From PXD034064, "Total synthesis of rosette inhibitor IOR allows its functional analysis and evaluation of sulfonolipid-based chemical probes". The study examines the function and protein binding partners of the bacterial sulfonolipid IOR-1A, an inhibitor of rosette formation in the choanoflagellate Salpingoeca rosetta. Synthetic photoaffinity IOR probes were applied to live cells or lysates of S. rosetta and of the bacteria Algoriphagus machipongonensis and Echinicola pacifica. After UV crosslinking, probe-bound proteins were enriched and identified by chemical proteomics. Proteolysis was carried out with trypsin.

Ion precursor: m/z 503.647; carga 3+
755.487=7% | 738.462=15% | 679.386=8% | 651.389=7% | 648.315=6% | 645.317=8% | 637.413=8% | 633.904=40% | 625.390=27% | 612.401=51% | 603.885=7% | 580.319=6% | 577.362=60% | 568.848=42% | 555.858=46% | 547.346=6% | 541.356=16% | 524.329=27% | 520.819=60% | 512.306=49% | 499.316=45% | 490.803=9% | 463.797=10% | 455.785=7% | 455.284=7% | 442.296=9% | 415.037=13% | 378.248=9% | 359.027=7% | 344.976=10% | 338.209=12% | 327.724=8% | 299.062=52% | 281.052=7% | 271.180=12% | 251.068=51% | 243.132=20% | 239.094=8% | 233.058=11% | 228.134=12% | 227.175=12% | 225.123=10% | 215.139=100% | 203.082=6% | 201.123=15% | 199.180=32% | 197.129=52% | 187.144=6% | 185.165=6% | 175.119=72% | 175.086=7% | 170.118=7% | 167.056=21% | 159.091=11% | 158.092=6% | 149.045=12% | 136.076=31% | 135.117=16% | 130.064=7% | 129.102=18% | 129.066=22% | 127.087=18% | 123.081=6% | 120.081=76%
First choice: EILLNK(+43.01)TLPLRR
Assignment confidence: 0.90
Not ruled out: nothing close
PTMs: carbamylation on K6; Backbone bonds with an ion: 8 of 11; Protein match: dynamin GTPase (PTSG_06130, F2UC13); Position in protein: 191-202; Precursor neutral mass: 1507.919 Da
Fragment ions: 175.119 [y1] | 541.356 [y4] | 271.180 [y4^2+] | 327.724 [y5^2+] | 755.487 [y6] | 378.248 [y6^2+] | 463.797 [y7^2+] | 520.819 [y8^2+] | 577.362 [y9^2+] | 633.904 [y10^2+] | 243.132 [b2] | 158.092 [y1-NH3] | 524.329 [y4-NH3] | 637.413 [y5-NH3] | 738.462 [y6-NH3] | 455.284 [y7-NH3^2+] | 512.306 [y8-NH3^2+] | 568.848 [y9-NH3^2+] | 625.390 [y10-NH3^2+] | 225.123 [b2-H2O] | 338.209 [b3-H2O] | 215.139 [a2] | 199.180 [IL-CO internal] | 227.175 [IL internal] | 228.134 [LN internal] | 455.785 [y7-NH3^2+ M+1]